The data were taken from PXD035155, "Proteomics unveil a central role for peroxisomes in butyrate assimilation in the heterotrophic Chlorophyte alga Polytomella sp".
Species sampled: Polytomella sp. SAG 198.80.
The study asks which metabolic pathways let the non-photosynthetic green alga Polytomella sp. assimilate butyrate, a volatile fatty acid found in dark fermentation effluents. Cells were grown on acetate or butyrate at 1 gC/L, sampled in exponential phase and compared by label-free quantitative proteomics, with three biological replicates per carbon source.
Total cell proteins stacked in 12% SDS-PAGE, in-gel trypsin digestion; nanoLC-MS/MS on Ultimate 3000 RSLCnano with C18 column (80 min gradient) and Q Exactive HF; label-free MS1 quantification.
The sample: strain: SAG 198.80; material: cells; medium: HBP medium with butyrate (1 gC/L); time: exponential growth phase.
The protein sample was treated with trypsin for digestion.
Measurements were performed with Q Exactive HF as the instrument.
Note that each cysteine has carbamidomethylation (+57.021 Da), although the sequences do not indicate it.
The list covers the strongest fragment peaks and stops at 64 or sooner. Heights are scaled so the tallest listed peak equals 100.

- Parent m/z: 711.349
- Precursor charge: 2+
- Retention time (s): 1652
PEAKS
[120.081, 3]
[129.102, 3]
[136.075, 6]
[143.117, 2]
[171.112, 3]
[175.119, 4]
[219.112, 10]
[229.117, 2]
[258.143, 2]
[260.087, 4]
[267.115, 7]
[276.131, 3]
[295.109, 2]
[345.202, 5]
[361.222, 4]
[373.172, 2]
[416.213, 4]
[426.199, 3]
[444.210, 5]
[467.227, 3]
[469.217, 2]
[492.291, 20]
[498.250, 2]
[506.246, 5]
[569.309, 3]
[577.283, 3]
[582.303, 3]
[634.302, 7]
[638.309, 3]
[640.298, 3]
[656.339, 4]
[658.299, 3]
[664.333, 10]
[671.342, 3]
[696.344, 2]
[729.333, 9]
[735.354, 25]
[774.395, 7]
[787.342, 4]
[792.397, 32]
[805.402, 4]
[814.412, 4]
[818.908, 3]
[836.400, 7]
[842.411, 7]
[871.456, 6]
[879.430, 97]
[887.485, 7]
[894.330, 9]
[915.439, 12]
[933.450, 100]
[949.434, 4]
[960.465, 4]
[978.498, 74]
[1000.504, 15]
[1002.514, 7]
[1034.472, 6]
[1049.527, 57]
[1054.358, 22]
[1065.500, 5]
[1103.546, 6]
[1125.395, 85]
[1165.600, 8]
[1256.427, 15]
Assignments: 120.081 imm F, 175.119 y1+, 258.143 AVS internal, 260.087 b3+, 373.172 b4+, 416.213 a5+, 426.199 b5-H2O+, 444.210 b5+, 492.291 y4+, 664.333 y6+, 774.395 y8-H2O+, 792.397 y8+, 879.430 y9+, 978.498 y10+, 1049.527 y11+
Match: GSDLAVSGAGDGFIR
Reliability: 0.90
Molecular formula: C60H96N18O22
Share of listed intensity explained: 41%
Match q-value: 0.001
Precursor neutral mass: 1420.683 Da
Probably co-isolated: VAFGLPTTGATEEK [z=2] - 171.112 b2+, 506.246 y4+, 577.283 y5+, 634.302 y6+, 735.354 y7+, 836.400 y8+, 933.450 y9+